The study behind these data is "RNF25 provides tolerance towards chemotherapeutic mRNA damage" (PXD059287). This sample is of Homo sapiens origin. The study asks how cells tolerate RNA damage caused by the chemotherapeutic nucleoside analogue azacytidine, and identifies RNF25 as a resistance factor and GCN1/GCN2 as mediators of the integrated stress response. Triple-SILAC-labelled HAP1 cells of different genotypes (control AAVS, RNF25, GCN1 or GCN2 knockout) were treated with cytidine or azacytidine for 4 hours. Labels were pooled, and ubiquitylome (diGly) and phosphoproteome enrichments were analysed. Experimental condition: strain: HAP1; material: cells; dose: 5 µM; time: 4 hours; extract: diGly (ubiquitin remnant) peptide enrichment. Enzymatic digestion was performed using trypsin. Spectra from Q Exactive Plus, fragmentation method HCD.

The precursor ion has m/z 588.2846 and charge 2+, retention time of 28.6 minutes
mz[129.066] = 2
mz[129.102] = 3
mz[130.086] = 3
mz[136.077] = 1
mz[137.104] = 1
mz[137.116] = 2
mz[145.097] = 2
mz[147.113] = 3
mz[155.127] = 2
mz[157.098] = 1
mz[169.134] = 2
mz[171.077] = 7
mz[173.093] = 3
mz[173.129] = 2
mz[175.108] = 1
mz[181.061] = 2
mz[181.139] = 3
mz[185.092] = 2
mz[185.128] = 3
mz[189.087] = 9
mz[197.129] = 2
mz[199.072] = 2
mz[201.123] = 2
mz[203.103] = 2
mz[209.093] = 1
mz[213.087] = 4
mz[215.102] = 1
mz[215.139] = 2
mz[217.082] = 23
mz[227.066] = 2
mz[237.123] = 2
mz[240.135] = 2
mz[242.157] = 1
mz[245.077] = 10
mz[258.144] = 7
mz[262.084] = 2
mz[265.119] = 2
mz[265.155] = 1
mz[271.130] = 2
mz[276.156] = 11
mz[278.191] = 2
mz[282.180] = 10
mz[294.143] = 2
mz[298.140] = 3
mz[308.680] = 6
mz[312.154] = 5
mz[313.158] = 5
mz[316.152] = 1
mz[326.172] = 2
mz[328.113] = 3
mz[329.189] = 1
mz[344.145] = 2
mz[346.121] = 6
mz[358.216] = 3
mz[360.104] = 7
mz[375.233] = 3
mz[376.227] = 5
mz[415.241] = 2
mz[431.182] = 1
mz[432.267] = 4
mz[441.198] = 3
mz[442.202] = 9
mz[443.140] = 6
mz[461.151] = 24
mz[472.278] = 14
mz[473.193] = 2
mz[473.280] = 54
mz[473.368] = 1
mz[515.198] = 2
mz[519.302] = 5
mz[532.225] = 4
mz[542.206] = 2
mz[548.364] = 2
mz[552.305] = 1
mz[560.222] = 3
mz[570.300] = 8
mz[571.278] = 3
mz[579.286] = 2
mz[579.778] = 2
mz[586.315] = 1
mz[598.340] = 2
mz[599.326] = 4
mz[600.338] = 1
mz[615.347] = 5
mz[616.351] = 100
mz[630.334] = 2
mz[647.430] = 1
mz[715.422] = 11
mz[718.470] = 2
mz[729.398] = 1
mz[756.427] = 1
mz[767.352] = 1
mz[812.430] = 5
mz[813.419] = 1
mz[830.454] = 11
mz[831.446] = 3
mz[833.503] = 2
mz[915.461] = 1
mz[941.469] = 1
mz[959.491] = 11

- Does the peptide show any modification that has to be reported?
  Yes. The peptide carries the following: a heavy SILAC label on R11.

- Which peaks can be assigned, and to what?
  181.14 = y1 +R[Label:13C(6)], 278.19 = y2 +P, 432.27 = y4 +GP, 519.30 = y5 +S, 616.35 = y6 +P, 308.68 = y6^2, 715.42 = y7 +V, 358.22 = y7^2, 830.45 = y8 +D, 959.49 = y9 +E, 217.08 = b2 +TD, 346.12 = b3 +E, 461.15 = b4 +D, 560.22 = b5 +V, 415.24 = y4-17, 598.34 = y6-18, 599.33 = y6-17, 812.43 = y8-18, 813.42 = y8-17, 941.47 = y9-18, 199.07 = b2-18, 328.11 = b3-18, 443.14 = b4-18, 542.21 = b5-18, 189.09 = a2, 532.23 = a5, 579.29 = prec-18^2, 579.78 = prec-17^2, 157.10 = internal PS-28, 169.13 = internal VP-28, 185.09 = internal PS, 197.13 = internal VP, 215.10 = internal DV, 227.07 = internal DE-18, 245.08 = internal DE, 312.15 = internal DVP, 344.15 = internal EDV, 360.10 = internal DED, 441.20 = internal EDVP

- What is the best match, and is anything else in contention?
  TDEDVPSGPPR[Label:13C(6)]
Estimated probability: 0.99

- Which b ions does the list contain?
  b2, b3, b4 and b5.

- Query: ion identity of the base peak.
  It is y6 at m/z 616.351: the last 6 residues (PSGPPR), charge 1+.

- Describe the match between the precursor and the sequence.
  The computed m/z is 588.2854; the error is therefore -1.3 ppm.